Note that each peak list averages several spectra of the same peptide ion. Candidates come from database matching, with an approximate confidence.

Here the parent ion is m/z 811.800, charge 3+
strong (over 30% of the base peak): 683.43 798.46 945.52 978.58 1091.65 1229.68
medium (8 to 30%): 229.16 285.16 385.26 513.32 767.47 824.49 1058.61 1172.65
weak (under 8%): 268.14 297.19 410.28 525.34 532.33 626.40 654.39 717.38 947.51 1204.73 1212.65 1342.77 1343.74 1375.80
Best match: KPLSVELGPGILGNIFDGIQRPL
Estimated confidence: firm, 99%
Theoretical neutral mass: 2432.3791 Da; Intensity explained: 96%; Cleavages seen: 16 of 22; Organism: Zea mays; Residues the ladder does not order: K1-V5, P9-G10, P22-L23
Fragment ions: 229.16 (y(2)), 285.16 (int(LGN)), 385.26 (y(3)), 513.32 (y(4)), 525.34 (b(5)), 626.40 (y(5)), 654.39 (b(6)), 683.43 (y(6)), 767.47 (b(7)), 798.46 (y(7)), 824.49 (b(8)), 945.52 (y(8)), 978.58 (b(10)), 1058.61 (y(9)), 1091.65 (b(11)), 1172.65 (y(10)), 1204.73 (b(12)), 1212.65 (y(11)-NH3), 1229.68 (y(11)), 1342.77 (y(12)), 1375.80 (b(14))

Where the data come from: The sample is from Zea mays. Fragmented by CID.